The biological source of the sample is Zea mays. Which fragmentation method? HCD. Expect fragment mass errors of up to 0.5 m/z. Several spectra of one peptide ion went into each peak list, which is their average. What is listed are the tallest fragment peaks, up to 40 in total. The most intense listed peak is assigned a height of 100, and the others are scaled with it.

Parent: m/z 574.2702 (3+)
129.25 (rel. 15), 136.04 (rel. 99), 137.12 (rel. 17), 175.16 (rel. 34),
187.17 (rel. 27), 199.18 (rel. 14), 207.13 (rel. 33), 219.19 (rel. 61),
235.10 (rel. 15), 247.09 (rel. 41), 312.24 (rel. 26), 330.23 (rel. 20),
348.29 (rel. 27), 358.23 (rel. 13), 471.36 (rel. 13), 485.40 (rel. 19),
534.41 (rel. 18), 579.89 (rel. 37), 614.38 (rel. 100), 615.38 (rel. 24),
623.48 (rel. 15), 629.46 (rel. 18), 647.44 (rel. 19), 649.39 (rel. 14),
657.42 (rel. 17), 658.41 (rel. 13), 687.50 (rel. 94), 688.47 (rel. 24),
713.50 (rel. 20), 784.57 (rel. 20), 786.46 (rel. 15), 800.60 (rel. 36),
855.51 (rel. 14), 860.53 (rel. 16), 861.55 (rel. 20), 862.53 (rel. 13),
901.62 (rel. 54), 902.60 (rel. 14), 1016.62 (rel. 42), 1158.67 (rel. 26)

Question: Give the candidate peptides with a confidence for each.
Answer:
1) YANDVSSEAHIEVMR (confidence 99%)

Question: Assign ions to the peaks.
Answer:
136.04 imm(Y)
175.16 y1
207.13 a2
235.10 b2
358.23 y9 3+
534.41 y4
579.89 y10 2+
629.46 y11 2+ or y5-H2O
647.44 y5
784.57 y6
855.51 y7
1158.67 y10

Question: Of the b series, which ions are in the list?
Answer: b2.